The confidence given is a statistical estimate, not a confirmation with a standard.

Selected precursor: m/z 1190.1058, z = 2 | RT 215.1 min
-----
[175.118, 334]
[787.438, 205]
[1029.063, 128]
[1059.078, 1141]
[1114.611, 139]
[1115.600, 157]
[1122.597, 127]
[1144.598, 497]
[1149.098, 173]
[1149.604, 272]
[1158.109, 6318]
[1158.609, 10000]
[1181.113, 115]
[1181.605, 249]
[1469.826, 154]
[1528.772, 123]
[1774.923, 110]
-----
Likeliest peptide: M(+15.99)DNVIGLEIIEVVEQAAIASAR + a sodium ion in place of a proton (+21.982 Da) (site open) (confidence 0.40)
Measured neutral mass: 2378.197 Da
Assigned peaks:
-----
[175.118, 334] [y1]
[787.438, 205] [y8]
[1029.063, 128] [?]
[1059.078, 1141] [y20^2]
[1114.611, 139] [y11]
[1115.600, 157] [?]
[1122.597, 127] [?]
[1144.598, 497] [?]
[1149.098, 173] [?]
[1149.604, 272] [?]
[1158.109, 6318] [p-CH4SO^2]
[1158.609, 10000] [p-CH4SO^2 isotope]
[1181.113, 115] [p-H2O^2]
[1181.605, 249] [p-NH3^2]
[1469.826, 154] [y14]
[1528.772, 123] [b14-CH4SO]
[1774.923, 110] [?]
-----

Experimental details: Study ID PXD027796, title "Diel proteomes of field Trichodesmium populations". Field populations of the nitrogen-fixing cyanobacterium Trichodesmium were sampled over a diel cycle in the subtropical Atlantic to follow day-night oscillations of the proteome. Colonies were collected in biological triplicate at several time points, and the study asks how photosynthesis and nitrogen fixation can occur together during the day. Sample details: organism: Trichodesmium; material: colonies of mixed morphology; setting: open ocean surface, subtropical Atlantic; extract: SDS protein extract, tryptic digest. Protease for the digest: trypsin. For these measurements the instrument was Q Exactive HF.